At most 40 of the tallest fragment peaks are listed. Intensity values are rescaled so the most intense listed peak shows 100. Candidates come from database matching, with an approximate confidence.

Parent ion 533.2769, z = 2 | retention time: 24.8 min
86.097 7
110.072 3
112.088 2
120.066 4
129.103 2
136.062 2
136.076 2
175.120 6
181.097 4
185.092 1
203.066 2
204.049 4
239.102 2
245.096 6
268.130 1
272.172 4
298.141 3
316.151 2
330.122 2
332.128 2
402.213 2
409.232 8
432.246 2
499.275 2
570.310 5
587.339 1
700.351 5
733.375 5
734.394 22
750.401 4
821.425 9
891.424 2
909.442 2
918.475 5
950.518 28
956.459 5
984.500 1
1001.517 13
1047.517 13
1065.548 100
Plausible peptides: {"DSLYAQGRR": "99%"}
Mods: none
Monoisotopic mass: 1064.5363 Da
Mass error: +2.8 ppm
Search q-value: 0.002
Source protein: Ribosomal protein eL42-like (RPL36AL, Q969Q0)
Protein's organism: Homo sapiens
Identified fragments:
imm. L/I: 86.10
imm. R-NH3: 112.09
imm. Y: 136.08
y1: 175.12
b2: 203.07
b3-H2O: 298.14
b3: 316.15
y7++: 432.25
y4-NH3: 499.28
y5-NH3: 570.31
y5: 587.34
y6-NH3: 733.38
y6: 750.40
b8: 891.42
y8: 950.52
prec: 1065.55

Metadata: The sample material stems from Homo sapiens. The study maps the MHC class I immunopeptidome of human melanoma to identify tumor antigens for immunotherapy. HLA class I-bound peptides were immunopurified and sequenced by LC-MS/MS, and the peptides were identified against sample-specific databases built from RNA-sequencing. The deposited runs come from several melanoma samples (cell lines or tumor tissues), each injected once or twice, with no treatment groups. Enzyme: none (no digestion step). The measurements were made on orbitrap.